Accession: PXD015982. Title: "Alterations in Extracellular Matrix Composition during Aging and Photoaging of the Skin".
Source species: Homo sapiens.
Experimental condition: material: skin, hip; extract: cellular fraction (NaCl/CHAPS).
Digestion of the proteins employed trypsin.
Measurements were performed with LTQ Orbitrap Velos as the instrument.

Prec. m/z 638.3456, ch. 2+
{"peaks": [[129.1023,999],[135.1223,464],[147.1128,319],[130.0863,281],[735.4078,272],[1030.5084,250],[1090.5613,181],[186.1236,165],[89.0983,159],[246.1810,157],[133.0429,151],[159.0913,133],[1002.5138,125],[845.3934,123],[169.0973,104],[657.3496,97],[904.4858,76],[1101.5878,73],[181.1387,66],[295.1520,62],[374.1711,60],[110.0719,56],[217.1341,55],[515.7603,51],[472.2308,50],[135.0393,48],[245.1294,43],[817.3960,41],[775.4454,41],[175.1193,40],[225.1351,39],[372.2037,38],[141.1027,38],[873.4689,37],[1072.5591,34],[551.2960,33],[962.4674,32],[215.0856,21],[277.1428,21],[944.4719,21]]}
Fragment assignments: y1-18 at 129.1023; y1-17 at 130.0863; y1 at 147.1128; W immonium at 159.0913; b2-17 at 169.0973; b2 at 186.1236; y2 at 246.1810; b3 at 372.2037; internal PFE at 374.1711; internal WER at 472.2308; b8^2+ at 515.7603; b5 at 657.3496; y6 at 775.4454; y7 at 904.4858; a8 at 1002.5138; b8 at 1030.5084; y8-18 at 1072.5591; y8 at 1090.5613
Best match: GKWERPFEVK, 99%
Molecular formula: C60H90N16O15 | Error: -0.4 ppm | Share of listed intensity explained: 63% | Bonds covered: 6 of 9 | Protein: Alpha-1-antitrypsin (SERPINA1, P01009) | Position in protein: 216-225 | Organism: Homo sapiens | Observed mass: 1274.677 Da